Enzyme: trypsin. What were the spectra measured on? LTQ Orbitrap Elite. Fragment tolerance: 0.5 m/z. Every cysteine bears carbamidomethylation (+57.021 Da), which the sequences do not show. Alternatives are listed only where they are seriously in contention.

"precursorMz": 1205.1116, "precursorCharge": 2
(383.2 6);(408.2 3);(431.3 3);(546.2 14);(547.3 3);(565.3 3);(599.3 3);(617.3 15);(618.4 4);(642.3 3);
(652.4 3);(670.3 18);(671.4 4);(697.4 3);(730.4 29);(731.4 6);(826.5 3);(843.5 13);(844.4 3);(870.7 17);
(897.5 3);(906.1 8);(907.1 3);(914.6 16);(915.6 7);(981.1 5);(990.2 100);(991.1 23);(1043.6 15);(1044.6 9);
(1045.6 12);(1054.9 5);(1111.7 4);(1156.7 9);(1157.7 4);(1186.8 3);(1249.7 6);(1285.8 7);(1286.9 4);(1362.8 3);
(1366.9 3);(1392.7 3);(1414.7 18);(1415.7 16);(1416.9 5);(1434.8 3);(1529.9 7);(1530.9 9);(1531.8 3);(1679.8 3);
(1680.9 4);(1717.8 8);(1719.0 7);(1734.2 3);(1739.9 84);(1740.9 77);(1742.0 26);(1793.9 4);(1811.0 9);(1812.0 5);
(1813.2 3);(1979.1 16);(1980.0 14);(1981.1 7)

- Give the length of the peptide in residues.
  The peptide has 22 residues.

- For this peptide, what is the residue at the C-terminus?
  Arginine, i.e. R.

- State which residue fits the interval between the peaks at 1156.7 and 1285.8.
  The difference is 129.1, which corresponds to glutamate (E), residue mass 129.0.

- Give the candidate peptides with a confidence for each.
  GMLEPAAPLDEEIEAILAYHAR
Conf.: 99%

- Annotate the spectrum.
  383.2 is y3; 546.2 is y4; 617.3 is y5; 730.4 is y6; 843.5 is y7; 914.6 is y8; 1043.6 is y9; 1156.7 is y10; 1285.8 is y11; 1414.7 is y12; 1529.9 is y13; 1739.9 is y15; 870.7 is y15^2+; 1811.0 is y16; 906.1 is y16^2+; 1979.1 is y18; 990.2 is y18^2+; 431.3 is b4; 670.3 is b7; 1679.8 is b16; 826.5 is y7-NH3; 897.5 is y8-NH3; 1793.9 is y16-NH3; 981.1 is y18-H2O^2+; 1045.6 is y19-H2O^2+; 652.4 is b7-H2O; 642.3 is a7; 547.3 is y4 13C; 618.4 is y5 13C; 671.4 is b7 13C; 731.4 is y6 13C; 844.4 is y7 13C; 915.6 is y8 13C; 1044.6 is y9 13C; 1157.7 is y10 13C; 1286.9 is y11 13C; 1415.7 is y12 13C; 1530.9 is y13 13C; 1680.9 is b16 13C; 1740.9 is y15 13C; 1812.0 is y16 13C; 1980.0 is y18 13C

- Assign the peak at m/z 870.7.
  The annotation at m/z 870.7 is y15^2+, which stands for the last 15 residues (PLDEEIEAILAYHAR), charge 2+.

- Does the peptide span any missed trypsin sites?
  Missed cleavages: none.